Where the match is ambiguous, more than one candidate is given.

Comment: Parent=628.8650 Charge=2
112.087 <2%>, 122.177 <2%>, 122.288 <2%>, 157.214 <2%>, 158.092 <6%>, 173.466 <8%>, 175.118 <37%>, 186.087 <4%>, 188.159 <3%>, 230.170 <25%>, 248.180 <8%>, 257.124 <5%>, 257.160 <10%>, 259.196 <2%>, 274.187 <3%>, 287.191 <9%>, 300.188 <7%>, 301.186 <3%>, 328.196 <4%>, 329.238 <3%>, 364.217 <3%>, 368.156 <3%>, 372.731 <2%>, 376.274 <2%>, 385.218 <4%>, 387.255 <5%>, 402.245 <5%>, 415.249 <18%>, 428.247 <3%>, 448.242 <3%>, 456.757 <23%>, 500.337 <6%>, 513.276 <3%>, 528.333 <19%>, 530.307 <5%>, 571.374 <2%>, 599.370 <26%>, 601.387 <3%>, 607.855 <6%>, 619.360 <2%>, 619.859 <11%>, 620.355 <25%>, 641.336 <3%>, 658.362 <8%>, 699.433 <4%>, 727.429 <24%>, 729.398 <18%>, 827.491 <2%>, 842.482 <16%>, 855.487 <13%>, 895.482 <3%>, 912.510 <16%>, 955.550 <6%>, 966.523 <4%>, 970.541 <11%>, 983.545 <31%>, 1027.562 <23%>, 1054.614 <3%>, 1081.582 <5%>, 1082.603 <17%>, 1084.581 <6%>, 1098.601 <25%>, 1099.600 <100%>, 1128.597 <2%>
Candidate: [+229.1629]-GQLAQQGAVR
Confidence: 99%
Alternative assignments: none in contention
Mods: a TMT 6/10/11-plex tag on the N-terminus
Elemental formula: C50[13C]4H94N17[15N]O16
Mass error: -3.6 ppm
Matched intensity: 62%
Bond coverage: 9 of 9
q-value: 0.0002
From protein: UNC-45/Cro1/She4 central domain-containing protein (CTHT_0004450, G0RXV7)
Residues: 434-443
Stretches of unproven order: none
Marked peaks:
112.087 <2%> (imm. R-NH3), 122.177 <2%> (none), 122.288 <2%> (none), 157.214 <2%> (none), 158.092 <6%> (y1-NH3), 173.466 <8%> (none), 175.118 <37%> (y1), 186.087 <4%> (internal-QG), 188.159 <3%> (none), 230.170 <25%> (whole tag), 248.180 <8%> (none), 257.124 <5%> (internal-QQ), 257.160 <10%> (y2-NH3), 259.196 <2%> (a1), 274.187 <3%> (y2), 287.191 <9%> (b1), 300.188 <7%> (none), 301.186 <3%> (none), 328.196 <4%> (y3-NH3), 329.238 <3%> (none), 364.217 <3%> (none), 368.156 <3%> (none), 372.731 <2%> (none), 376.274 <2%> (none), 385.218 <4%> (y4-NH3), 387.255 <5%> (a2), 402.245 <5%> (y4), 415.249 <18%> (b2), 428.247 <3%> (none), 448.242 <3%> (none), 456.757 <23%> (none), 500.337 <6%> (a3), 513.276 <3%> (y5-NH3), 528.333 <19%> (b3), 530.307 <5%> (y5), 571.374 <2%> (a4), 599.370 <26%> (b4), 601.387 <3%> (none), 607.855 <6%> (none), 619.360 <2%> (none), 619.859 <11%> (precursor-H2O 2+), 620.355 <25%> (precursor-NH3 2+), 641.336 <3%> (y6-NH3), 658.362 <8%> (y6), 699.433 <4%> (a5), 727.429 <24%> (b5), 729.398 <18%> (y7), 827.491 <2%> (a6), 842.482 <16%> (y8), 855.487 <13%> (b6), 895.482 <3%> (b7-NH3), 912.510 <16%> (b7), 955.550 <6%> (a8), 966.523 <4%> (b8-NH3), 970.541 <11%> (y9), 983.545 <31%> (b8), 1027.562 <23%> (none), 1054.614 <3%> (a9), 1081.582 <5%> (none), 1082.603 <17%> (b9), 1084.581 <6%> (none), 1098.601 <25%> (none), 1099.600 <100%> (none), 1128.597 <2%> (none)

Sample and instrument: The origin of the sample is Thermochaetoides thermophila. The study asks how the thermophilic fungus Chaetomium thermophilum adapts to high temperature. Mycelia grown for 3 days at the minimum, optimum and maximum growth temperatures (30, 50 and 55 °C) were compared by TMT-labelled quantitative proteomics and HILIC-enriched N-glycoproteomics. Sample conditions: strain: CGMCC 3.17990; material: mycelium; medium: CCM medium; time: 3 days growth; temperature: 30, 50 and 55 °C mixed in one TMT set; fraction: 14. The proteins had been digested by trypsin. Instrument used: Q Exactive Plus. Fragmentation used: HCD.